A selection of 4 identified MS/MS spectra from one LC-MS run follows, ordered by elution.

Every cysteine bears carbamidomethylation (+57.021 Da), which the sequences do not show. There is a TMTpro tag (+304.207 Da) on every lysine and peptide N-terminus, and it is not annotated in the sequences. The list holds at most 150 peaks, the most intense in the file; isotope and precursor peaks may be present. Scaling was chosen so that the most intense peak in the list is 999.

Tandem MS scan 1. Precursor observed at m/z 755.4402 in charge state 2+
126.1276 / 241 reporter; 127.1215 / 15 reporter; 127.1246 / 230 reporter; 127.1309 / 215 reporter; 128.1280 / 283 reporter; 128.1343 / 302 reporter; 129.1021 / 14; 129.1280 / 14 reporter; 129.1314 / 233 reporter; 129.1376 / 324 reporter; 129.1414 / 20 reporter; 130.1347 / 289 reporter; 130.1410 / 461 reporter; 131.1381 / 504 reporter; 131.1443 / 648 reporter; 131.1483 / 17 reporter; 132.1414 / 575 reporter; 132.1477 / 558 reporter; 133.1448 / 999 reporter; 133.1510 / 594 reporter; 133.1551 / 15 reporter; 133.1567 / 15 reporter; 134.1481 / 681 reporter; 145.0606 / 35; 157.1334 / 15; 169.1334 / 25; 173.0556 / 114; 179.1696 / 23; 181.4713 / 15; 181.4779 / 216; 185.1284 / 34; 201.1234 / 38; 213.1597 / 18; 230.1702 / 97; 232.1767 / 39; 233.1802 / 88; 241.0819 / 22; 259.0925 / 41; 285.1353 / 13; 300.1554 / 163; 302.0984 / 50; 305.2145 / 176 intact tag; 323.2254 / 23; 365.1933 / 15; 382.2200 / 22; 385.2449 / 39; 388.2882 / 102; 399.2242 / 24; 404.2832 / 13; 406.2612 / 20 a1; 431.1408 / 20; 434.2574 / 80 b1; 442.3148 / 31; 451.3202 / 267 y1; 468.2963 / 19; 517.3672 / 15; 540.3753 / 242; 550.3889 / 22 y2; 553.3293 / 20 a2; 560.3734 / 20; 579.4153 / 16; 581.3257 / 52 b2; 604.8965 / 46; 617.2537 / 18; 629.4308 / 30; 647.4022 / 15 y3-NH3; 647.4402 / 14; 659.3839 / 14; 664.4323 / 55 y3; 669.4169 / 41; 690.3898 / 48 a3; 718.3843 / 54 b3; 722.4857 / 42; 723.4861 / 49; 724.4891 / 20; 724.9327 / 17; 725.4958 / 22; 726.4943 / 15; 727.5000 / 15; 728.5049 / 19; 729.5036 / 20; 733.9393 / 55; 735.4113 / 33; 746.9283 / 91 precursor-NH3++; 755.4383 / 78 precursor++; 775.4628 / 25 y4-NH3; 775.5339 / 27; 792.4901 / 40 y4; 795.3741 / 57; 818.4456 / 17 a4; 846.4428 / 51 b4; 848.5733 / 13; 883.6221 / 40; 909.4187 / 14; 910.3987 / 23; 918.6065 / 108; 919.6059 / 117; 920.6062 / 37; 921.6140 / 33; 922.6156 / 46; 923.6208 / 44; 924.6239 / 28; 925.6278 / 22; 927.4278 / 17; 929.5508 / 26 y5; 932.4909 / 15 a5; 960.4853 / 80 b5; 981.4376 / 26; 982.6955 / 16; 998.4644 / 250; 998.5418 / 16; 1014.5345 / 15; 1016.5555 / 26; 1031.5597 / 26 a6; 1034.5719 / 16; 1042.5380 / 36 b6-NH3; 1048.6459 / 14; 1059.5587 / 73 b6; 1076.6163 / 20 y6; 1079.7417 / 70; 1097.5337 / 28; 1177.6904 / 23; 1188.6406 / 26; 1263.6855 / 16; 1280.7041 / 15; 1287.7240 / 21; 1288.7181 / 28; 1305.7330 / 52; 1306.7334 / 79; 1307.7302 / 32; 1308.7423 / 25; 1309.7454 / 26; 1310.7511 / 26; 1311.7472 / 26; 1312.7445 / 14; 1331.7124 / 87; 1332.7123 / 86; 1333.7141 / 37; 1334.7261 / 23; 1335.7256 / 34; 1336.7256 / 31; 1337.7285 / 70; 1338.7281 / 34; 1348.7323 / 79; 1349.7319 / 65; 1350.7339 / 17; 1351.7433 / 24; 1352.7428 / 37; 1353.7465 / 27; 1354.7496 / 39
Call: EFHQNVK, high, 99%
PTMs: only the fixed ones | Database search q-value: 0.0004

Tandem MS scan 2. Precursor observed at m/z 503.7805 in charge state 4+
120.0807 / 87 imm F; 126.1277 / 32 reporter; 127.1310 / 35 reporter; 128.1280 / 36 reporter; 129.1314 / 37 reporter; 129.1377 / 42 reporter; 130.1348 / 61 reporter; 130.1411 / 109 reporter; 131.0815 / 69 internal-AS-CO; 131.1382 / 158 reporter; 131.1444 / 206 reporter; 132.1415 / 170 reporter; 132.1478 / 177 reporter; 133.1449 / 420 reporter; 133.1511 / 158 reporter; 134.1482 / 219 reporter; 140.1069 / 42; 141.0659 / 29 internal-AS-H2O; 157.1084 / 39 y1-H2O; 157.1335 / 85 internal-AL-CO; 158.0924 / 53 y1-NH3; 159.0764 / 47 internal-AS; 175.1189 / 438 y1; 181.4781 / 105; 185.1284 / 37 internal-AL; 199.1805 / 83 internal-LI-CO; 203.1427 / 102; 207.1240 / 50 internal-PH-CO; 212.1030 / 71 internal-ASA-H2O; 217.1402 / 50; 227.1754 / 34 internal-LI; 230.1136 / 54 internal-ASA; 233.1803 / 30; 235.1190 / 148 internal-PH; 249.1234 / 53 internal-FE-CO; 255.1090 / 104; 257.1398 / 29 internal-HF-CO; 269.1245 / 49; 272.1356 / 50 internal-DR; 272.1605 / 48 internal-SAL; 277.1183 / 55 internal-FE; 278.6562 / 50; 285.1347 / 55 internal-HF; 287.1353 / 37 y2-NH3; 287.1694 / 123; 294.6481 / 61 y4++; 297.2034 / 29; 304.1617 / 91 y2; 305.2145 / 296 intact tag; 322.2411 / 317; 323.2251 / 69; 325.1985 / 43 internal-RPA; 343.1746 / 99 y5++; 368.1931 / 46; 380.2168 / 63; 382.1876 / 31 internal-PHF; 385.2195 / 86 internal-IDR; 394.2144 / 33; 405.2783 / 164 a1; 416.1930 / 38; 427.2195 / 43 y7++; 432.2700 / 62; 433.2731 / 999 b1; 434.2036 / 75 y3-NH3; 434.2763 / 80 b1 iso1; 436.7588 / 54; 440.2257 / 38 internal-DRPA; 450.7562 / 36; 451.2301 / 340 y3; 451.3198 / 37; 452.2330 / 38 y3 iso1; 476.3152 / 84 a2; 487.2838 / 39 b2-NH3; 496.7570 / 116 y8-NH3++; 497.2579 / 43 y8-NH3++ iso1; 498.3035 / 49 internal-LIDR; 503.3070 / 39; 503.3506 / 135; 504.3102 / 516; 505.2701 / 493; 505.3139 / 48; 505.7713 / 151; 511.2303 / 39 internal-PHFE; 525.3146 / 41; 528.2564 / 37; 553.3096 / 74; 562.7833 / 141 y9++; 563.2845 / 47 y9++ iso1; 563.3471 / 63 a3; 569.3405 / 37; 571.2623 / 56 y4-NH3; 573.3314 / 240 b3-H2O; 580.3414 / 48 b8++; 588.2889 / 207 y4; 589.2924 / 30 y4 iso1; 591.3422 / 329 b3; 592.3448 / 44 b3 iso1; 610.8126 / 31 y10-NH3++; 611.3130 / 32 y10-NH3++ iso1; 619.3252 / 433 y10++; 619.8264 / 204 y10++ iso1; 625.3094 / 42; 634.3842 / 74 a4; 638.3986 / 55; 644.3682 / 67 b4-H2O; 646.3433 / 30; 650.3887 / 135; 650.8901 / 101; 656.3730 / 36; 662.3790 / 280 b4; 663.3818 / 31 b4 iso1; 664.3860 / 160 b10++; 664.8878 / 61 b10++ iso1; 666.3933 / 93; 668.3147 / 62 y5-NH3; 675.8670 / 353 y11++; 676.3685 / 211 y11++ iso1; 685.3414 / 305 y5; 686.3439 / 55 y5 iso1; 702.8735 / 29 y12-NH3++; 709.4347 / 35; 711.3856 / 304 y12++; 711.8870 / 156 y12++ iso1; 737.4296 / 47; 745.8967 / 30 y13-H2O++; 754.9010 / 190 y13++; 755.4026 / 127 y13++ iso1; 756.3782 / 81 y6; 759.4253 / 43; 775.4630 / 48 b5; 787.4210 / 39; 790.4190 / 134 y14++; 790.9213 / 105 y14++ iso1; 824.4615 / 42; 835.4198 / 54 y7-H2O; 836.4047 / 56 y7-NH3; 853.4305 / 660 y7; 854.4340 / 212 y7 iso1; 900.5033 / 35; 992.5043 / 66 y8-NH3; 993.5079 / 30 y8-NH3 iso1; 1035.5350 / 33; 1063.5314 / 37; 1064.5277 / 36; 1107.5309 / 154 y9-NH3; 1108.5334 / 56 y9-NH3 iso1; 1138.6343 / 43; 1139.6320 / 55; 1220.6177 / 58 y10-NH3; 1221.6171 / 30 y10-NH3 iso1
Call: QASALIDRPAPHFER, high, 99%
PTMs: only the fixed ones | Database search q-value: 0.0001

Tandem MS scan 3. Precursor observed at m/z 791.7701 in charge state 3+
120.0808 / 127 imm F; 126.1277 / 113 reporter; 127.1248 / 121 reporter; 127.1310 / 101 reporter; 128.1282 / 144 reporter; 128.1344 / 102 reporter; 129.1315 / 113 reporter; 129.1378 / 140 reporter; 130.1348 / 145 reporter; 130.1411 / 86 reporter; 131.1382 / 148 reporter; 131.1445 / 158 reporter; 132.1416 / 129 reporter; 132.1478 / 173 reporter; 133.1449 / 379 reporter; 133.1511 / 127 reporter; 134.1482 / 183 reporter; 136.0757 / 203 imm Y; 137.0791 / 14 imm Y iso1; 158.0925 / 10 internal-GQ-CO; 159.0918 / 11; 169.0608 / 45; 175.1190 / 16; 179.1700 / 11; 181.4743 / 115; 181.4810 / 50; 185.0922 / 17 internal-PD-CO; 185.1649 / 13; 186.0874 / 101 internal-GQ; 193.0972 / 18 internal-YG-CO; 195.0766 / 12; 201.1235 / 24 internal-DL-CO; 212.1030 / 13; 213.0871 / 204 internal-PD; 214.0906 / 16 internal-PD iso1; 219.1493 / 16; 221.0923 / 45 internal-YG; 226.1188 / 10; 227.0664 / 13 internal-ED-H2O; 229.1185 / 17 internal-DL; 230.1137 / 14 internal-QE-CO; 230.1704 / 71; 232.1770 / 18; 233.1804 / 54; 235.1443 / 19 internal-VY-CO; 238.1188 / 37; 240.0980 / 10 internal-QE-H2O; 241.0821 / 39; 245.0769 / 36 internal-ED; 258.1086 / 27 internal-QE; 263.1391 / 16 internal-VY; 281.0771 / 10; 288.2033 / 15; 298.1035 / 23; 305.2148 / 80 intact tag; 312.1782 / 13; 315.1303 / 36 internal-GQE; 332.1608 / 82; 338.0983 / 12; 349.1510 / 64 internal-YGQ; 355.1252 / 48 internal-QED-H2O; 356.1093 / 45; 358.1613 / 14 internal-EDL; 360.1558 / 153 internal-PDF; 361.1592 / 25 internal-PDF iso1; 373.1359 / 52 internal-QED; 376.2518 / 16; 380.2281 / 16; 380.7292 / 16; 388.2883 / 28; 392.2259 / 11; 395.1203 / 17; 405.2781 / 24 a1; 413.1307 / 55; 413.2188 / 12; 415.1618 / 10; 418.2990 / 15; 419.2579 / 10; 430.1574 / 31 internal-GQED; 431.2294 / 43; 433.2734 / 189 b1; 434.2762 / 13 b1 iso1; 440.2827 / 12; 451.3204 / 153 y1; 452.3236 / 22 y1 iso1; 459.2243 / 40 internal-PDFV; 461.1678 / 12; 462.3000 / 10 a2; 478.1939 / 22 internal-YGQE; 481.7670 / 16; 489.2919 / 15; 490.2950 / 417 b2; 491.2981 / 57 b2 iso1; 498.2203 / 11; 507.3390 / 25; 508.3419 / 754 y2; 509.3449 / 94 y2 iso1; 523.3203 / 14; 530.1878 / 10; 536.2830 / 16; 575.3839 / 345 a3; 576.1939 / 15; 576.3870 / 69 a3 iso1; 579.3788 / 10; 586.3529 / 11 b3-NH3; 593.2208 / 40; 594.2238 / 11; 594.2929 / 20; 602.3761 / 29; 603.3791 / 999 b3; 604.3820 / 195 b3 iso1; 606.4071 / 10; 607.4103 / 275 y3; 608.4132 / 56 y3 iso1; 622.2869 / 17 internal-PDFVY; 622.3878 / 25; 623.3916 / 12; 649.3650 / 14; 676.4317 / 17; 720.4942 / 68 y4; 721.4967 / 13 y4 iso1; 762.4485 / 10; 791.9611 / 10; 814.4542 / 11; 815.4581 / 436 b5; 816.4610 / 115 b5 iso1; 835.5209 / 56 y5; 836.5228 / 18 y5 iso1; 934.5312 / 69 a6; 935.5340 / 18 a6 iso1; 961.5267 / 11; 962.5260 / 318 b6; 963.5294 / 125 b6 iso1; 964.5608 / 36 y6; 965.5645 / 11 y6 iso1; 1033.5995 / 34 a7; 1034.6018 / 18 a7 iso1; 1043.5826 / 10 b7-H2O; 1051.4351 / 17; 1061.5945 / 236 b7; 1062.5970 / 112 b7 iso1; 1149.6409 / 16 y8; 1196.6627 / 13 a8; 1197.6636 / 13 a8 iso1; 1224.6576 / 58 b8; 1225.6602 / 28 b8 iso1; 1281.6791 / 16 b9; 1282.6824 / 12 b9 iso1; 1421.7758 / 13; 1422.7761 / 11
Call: QGIPDFVYGQEDLVGK, high, 99%
PTMs: only the fixed ones | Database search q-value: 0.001

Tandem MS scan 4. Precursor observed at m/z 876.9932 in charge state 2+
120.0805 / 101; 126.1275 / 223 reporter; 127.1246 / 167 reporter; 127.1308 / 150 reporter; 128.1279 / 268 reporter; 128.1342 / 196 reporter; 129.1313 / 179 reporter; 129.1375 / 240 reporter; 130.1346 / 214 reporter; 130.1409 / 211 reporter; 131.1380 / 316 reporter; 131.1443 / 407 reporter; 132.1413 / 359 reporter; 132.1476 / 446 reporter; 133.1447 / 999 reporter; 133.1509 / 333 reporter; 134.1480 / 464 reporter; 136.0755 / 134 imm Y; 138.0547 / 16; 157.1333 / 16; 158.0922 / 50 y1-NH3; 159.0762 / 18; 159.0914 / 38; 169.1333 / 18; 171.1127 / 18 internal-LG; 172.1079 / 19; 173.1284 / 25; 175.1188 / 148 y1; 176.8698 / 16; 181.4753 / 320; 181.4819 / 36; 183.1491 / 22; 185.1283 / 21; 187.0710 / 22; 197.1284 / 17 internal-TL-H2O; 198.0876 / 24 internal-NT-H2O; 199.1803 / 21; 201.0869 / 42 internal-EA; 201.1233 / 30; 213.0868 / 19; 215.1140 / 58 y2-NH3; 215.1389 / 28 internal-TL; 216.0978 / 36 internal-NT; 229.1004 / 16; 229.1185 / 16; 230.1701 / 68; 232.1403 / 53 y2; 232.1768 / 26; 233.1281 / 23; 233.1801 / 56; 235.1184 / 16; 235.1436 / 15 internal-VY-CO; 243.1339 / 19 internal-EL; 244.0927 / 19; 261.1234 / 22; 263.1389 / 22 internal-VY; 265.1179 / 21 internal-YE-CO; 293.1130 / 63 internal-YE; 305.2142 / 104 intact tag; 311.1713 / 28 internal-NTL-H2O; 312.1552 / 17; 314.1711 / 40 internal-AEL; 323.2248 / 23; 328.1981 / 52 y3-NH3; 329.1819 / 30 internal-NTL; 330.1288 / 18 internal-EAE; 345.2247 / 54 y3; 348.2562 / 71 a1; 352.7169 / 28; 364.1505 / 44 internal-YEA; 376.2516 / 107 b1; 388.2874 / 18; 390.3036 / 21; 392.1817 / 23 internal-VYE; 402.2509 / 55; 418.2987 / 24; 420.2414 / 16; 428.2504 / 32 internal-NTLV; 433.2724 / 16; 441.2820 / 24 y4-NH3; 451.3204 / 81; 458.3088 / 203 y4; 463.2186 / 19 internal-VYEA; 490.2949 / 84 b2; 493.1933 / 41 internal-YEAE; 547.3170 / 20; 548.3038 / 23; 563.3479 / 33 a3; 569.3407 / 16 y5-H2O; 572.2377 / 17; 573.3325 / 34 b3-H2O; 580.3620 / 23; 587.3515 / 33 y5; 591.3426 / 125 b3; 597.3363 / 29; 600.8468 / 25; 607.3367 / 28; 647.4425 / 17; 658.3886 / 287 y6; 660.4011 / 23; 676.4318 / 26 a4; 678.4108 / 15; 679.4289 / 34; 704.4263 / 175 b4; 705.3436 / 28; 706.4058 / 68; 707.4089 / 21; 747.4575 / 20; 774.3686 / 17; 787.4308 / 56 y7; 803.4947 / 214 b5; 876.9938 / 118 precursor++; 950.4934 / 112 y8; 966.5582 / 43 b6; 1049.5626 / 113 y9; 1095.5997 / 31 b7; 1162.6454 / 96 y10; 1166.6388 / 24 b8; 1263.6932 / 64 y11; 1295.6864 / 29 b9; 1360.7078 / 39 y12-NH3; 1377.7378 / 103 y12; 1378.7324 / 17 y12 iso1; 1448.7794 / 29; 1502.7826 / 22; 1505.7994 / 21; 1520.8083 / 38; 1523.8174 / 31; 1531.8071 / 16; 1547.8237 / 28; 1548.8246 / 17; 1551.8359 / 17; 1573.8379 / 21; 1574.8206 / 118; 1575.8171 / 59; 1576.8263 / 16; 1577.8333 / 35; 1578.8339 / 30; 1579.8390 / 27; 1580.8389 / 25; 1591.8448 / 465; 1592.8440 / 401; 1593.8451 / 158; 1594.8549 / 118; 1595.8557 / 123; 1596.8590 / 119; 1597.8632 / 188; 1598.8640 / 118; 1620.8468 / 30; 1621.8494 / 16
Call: ANTLVYEAELLGR, high, 99%
PTMs: only the fixed ones | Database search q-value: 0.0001

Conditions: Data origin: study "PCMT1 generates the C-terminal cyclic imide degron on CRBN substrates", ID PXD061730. Species listed for the study: Homo sapiens and Mus musculus. The sample: run type: fraction series; material: hippocampus; tmt channels: wild type and Crbn knockout mice (4 each); fraction: 7. Digestion of the proteins employed trypsin. Precursors were fragmented using HCD; instrument: Orbitrap Eclipse.